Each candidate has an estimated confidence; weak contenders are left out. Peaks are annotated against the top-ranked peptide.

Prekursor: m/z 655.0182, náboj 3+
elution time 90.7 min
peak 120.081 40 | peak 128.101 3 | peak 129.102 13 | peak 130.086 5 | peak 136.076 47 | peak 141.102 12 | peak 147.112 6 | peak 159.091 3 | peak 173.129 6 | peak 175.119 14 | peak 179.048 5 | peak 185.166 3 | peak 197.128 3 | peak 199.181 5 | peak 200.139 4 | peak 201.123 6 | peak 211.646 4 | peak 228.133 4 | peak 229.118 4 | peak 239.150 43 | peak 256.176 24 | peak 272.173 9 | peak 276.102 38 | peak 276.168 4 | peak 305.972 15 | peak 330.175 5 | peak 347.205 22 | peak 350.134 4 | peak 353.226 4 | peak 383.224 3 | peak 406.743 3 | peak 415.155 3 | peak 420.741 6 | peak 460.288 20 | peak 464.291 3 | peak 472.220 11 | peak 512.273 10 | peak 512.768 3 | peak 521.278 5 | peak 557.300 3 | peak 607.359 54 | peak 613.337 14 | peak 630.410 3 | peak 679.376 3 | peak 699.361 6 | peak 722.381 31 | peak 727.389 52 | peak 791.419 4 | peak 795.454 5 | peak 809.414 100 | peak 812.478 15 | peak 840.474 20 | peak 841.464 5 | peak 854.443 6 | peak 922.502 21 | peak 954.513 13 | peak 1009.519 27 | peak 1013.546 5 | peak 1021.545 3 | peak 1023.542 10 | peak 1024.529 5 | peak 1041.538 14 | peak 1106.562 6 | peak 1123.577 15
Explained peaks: y1 +R 175.119; y2 +T 276.168; y3 +A 347.205; y4 +I 460.288; y5 +F 607.359; y6 +D 722.381; y7 +S 809.414; y8 +L 922.502; y9 +S 1009.519; y10 +N 1123.577; y15(2+) 854.443; b2 +VR 256.176; b3 +P 353.226; b5 +PY 613.337; b6 +N 727.389; b7 +L 840.474; b7(2+) 420.741; b8 +N 954.513; b9 +S 1041.538; b9(2+) 521.278; y3-NH3 330.175; y7-H2O 791.419; y10-NH3 1106.562; b2-NH3 239.150; b9-H2O 1023.542; b9-NH3 1024.529; b9-H2O(2+) 512.273; b9-NH3(2+) 512.768; a7 812.478; int. SL-CO 173.129; int. NL-CO 200.139; int. SL 201.123; int. NL 228.133; int. SDF 350.134; int. PPYN 472.220; F immonium 120.081; Y immonium 136.076
Candidates, best first:
#1 VRPPYNLNSLSDFIATR (0.99)
Formula: C88H139N25O26; Theoretical neutral mass: 1962.0323 Da; Mass error: +0.2 ppm; Matched intensity: 80%; Bond coverage: 14 of 16; Protein match: Histidinol-phosphate aminotransferase (hisC, Q18C70); Location: 236-252; Taxon: Clostridioides difficile

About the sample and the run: The biological source of the sample is Clostridioides difficile 630. Digestion: trypsin. Which instrument and fragmentation? Q Exactive HF and HCD.